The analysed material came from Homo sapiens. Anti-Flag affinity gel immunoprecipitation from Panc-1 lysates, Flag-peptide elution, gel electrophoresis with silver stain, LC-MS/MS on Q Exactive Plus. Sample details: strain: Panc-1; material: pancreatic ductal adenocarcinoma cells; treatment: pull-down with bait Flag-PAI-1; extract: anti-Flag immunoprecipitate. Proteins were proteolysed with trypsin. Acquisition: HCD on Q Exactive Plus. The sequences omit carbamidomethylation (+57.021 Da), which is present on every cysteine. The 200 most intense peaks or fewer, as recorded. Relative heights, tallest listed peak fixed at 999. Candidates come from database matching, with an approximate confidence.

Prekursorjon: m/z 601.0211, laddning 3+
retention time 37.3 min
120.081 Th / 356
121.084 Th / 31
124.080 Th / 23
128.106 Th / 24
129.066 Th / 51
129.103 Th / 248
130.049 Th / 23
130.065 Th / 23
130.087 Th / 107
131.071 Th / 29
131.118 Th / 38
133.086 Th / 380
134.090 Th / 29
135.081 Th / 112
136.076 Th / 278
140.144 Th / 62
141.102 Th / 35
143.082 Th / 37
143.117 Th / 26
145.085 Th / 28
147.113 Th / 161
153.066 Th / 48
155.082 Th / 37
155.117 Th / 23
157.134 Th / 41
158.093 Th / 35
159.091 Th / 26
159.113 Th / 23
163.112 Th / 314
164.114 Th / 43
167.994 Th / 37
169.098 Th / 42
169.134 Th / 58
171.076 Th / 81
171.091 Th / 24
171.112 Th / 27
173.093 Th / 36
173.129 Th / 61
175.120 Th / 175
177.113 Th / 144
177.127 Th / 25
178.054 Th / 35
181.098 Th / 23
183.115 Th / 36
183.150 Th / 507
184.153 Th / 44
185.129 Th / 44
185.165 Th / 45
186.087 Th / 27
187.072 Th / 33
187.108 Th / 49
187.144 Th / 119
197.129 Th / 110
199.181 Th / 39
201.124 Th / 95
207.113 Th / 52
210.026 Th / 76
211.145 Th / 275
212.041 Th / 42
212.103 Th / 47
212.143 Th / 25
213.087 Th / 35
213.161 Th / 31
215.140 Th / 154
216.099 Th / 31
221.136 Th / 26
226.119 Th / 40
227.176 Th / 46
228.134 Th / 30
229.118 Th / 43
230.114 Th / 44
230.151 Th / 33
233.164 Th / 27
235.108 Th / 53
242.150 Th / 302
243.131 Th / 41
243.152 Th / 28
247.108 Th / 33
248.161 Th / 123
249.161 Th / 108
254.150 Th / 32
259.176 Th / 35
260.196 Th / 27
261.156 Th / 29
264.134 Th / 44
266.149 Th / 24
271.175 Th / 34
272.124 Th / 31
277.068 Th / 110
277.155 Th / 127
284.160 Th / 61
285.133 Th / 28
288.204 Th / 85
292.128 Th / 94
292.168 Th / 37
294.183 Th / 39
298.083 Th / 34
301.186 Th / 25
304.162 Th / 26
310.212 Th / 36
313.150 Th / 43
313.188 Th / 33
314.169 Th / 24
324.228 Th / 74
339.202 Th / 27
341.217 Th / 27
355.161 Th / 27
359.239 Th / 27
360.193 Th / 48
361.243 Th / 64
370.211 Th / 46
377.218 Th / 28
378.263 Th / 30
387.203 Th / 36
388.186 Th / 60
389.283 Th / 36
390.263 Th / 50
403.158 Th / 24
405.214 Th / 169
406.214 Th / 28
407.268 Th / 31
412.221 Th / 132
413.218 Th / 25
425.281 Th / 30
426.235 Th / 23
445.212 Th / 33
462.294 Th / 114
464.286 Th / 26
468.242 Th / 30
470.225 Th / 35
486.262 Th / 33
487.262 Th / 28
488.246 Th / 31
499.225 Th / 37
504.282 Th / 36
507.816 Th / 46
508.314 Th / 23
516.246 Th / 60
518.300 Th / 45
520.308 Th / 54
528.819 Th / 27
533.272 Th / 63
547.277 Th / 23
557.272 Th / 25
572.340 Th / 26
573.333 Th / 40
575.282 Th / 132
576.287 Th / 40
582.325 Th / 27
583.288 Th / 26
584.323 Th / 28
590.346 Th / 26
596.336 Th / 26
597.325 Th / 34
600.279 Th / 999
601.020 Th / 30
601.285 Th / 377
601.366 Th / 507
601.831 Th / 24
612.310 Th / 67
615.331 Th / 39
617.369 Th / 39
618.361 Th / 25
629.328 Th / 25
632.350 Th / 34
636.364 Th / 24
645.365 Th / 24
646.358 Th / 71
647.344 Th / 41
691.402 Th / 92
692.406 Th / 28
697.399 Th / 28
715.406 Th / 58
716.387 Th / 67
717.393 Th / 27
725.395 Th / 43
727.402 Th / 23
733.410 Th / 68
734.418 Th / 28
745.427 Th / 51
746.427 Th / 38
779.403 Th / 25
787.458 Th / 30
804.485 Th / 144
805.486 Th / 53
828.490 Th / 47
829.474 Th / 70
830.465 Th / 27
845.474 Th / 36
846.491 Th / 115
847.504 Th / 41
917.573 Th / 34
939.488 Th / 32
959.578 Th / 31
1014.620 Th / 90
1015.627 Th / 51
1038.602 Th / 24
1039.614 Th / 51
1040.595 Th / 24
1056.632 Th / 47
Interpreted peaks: nothing assigned
Peptide matches: unknown
Precursor neutral mass: 1800.041 Da